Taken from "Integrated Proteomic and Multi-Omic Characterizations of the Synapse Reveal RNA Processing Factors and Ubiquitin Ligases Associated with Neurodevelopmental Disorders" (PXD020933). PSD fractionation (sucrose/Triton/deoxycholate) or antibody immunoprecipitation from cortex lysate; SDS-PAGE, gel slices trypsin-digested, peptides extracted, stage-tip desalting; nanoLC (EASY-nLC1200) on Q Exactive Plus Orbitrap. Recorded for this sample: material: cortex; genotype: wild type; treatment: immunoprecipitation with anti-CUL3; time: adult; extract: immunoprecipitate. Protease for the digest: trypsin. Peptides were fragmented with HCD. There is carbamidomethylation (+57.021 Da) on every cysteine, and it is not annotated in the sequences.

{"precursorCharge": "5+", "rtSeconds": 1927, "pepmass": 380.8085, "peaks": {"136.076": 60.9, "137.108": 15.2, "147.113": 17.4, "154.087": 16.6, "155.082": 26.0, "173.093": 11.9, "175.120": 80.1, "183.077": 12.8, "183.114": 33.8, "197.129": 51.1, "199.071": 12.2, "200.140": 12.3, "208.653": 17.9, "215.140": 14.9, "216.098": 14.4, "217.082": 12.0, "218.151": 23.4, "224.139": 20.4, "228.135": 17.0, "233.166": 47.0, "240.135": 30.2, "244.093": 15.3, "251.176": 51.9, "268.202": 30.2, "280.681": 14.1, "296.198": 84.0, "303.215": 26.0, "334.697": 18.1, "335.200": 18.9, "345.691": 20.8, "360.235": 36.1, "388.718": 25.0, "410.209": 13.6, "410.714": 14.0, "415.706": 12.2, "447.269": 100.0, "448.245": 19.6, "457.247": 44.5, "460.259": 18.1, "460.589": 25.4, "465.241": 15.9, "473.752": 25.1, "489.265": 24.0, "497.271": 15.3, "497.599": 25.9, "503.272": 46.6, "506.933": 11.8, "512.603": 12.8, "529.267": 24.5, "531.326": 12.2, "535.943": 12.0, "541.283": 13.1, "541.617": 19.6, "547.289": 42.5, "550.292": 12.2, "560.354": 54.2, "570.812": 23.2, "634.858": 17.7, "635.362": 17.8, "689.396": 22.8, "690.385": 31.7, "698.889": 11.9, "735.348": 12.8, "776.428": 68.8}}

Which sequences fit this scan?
{"FLNEQKNLHSEISGKR": "99%"}

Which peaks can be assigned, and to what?
  447.269 y4+
  175.120 y1+
  776.428 y7+
  560.354 y5+
  233.166 a2+
  457.247 y8++
  547.289 y14+++
  360.235 y3+
  303.215 y2+
  388.718 y7++
  570.812 y10++
  689.396 y6+
  224.139 y4++
  448.245 y8-H2O++
  635.362 y11++ iso1
  634.858 y11++
  228.135 internal LN
  244.093 internal NE
  216.098 internal NE-CO
  280.681 y5++
  200.140 internal LN-CO
  199.071 internal SE-H2O
  217.082 internal SE
  698.889 y12++